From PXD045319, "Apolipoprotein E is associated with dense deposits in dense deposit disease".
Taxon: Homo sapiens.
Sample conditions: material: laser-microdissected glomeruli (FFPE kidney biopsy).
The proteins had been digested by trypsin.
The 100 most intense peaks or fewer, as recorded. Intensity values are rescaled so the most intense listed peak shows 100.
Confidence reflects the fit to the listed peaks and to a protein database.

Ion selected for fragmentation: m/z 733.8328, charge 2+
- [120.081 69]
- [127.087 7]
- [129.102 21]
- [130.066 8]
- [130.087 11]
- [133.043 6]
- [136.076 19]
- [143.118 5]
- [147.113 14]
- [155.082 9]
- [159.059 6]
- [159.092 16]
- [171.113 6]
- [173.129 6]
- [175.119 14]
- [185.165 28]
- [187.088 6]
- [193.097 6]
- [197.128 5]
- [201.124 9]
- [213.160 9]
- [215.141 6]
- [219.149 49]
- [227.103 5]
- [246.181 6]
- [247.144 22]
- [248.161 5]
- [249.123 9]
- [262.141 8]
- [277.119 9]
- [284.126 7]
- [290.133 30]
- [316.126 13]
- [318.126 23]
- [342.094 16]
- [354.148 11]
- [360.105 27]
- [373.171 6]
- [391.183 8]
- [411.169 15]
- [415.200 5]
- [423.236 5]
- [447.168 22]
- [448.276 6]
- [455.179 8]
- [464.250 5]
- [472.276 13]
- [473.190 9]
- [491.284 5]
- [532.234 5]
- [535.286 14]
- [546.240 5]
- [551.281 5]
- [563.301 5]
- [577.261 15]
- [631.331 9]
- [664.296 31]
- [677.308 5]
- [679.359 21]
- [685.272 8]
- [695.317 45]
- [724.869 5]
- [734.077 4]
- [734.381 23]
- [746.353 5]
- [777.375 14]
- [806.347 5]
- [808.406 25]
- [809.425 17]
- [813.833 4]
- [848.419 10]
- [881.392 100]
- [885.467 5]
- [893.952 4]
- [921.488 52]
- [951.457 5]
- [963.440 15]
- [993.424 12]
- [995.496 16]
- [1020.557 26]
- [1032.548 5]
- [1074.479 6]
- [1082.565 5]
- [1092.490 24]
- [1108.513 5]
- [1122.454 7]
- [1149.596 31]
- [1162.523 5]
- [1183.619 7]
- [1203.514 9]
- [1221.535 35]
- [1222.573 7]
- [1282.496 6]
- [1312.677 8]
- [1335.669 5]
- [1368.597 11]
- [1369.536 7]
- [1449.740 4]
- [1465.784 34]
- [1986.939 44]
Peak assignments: 175.119: y1 +R | 464.250: y4 +TTS | 535.286: y5 +A | 695.317: y6 +C(cam) | 881.392: y7 +W | 360.105: b3 +EDD | 473.190: b4 +L | 677.308: y6-H2O | 342.094: b3-H2O | 455.179: b4-H2O | 133.043: imm C(cam) | 159.092: imm W
Putative peptide: EDDLLWC(cam)ATTSR
Chance of being right: 99%
Formula: C61H95N17O23S
Calculated mass: 1465.6507 Da
Error: +0.2 ppm
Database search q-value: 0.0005
From protein: Secretory phospholipase A2 receptor (PLA2R1, Q13018)
Taxon: Homo sapiens